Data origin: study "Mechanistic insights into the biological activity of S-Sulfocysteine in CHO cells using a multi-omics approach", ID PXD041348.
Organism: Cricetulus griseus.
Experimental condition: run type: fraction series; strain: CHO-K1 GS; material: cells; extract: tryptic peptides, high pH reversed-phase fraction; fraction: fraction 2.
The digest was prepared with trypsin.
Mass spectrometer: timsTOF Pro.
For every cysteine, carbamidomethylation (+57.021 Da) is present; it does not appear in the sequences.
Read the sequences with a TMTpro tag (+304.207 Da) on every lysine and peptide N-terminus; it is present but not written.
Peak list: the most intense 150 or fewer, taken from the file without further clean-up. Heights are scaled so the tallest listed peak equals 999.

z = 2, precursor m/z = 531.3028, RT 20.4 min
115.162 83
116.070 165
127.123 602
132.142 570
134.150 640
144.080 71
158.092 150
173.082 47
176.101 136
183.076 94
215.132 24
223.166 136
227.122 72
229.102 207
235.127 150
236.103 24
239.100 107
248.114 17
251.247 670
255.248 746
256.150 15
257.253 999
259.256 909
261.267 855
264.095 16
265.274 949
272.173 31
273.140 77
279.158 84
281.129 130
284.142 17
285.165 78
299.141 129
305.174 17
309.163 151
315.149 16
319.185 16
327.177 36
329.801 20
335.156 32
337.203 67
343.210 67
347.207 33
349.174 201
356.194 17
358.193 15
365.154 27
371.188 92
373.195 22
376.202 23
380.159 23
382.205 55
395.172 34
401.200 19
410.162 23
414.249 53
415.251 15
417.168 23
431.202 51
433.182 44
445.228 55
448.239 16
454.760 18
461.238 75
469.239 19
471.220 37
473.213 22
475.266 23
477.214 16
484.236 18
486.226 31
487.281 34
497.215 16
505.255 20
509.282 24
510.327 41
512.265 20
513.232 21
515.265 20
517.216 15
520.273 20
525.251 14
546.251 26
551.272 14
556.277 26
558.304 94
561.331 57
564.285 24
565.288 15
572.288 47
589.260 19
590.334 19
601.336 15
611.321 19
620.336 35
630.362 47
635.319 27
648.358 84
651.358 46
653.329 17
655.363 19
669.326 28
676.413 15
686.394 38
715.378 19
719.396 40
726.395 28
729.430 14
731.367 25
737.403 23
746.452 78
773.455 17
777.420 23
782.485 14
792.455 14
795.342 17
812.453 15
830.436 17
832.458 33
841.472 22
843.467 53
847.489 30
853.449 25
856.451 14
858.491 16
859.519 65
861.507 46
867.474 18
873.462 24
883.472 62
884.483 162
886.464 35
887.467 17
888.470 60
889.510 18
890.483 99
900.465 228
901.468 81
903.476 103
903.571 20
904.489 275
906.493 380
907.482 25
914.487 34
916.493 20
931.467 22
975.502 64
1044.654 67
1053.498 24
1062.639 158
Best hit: QAGSAAPR
Estimated confidence: highly likely, 90%
Next best: none found
Chemical formula: C38[13C]7H77N13[15N]2O14
Calculated monoisotopic mass: 1060.5950 Da
Precursor error: -3.7 ppm
Organism: Cricetulus griseus
Measured neutral mass: 1060.591 Da
Residues whose order the peaks leave open: Q1-A2, P7-R8
Interpreted peaks:
134.150: tag reporter
127.123: tag reporter
132.142: tag reporter
158.092: y1-NH3
558.304: y6
648.358: b4
343.210: y3
561.331: b3
414.249: y4
630.362: b4-H2O
719.396: b5
487.281: b2-NH3
272.173: y2
611.321: y7-H2O
415.251: y4 13C